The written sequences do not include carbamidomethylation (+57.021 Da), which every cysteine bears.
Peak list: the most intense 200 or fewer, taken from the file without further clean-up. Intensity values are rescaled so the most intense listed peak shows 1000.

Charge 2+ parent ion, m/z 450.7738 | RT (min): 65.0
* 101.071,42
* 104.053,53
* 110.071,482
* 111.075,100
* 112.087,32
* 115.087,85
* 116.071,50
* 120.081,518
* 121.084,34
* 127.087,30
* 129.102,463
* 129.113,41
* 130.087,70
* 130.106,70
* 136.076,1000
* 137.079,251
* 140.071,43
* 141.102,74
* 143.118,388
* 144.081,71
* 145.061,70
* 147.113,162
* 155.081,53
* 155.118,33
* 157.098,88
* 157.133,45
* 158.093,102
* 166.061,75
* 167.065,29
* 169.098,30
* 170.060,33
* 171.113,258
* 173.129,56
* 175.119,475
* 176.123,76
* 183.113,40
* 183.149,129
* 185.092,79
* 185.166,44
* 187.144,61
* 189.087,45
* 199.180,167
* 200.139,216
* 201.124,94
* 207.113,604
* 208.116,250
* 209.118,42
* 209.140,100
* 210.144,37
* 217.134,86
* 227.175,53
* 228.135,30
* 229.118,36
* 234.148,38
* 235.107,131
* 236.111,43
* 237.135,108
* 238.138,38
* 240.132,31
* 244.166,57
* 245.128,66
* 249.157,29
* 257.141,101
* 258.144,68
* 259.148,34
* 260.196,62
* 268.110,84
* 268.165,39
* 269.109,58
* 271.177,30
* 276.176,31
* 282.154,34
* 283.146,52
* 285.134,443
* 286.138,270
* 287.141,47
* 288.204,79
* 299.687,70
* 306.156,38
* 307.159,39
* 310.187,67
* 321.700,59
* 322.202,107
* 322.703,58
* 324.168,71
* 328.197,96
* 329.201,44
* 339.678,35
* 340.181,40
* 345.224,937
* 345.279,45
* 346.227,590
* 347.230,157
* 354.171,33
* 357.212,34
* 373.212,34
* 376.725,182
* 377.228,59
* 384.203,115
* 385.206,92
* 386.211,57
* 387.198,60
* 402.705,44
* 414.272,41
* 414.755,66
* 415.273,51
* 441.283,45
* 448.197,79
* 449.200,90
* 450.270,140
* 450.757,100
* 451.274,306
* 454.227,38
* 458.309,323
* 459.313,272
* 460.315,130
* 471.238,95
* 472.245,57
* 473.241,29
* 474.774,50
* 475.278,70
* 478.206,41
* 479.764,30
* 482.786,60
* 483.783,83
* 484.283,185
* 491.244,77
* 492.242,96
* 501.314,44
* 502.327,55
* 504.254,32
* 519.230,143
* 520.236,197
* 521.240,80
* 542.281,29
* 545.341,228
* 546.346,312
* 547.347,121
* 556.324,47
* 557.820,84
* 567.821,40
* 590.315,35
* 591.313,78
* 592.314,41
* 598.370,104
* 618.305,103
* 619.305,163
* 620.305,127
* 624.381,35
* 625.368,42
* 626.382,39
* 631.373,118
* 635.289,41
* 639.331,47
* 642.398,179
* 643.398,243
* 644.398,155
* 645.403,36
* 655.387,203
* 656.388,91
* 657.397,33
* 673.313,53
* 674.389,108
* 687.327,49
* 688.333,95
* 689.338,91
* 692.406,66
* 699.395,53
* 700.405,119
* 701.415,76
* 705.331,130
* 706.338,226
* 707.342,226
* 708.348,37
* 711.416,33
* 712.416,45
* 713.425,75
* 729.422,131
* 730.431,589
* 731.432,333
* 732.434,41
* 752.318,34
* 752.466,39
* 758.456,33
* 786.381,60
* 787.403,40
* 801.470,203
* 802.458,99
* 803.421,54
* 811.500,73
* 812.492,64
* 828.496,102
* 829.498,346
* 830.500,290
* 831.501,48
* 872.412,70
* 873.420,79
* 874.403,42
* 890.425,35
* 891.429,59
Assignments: 129.102: y1-H2O+, 130.087: y1-NH3+, 130.106: y1-H2O+ isotope, 143.118: a2+, 147.113: y1+, 171.113: b2+, 260.196: y2+, 357.212: y6-NH3++, 502.327: y4+, 631.373: y5+, 712.416: y6-H2O+, 730.431: y6+, 731.432: y6+ isotope, 732.434: y6+ 2nd isotope, 801.470: y7+
Call: VAVEELLK, very likely, 90%
Modifications: none
Monoisotopic mass: 899.5328 Da
Precursor mass error: +0.3 ppm
Intensity explained: 13%
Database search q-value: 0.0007
Measured neutral mass: 899.533 Da
Likely interfering peptide: AYFHVSPSIGIR [z=3] - 175.119: y1+, 235.107: b2+, 288.204: y2+, 345.224: y3+, 458.309: y4+, 545.341: y5+, 618.305: b5+, 705.331: b6+, 729.422: y7+, 828.496: y8+

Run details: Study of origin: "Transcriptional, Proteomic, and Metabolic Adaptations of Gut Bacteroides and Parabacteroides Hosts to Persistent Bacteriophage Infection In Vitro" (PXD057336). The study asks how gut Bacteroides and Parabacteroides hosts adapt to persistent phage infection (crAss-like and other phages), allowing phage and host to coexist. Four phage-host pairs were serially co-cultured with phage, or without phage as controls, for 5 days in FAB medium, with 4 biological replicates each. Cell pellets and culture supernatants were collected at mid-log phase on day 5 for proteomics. The protease used was trypsin. Instrument used: Orbitrap Exploris 480. Fragmentation used: HCD.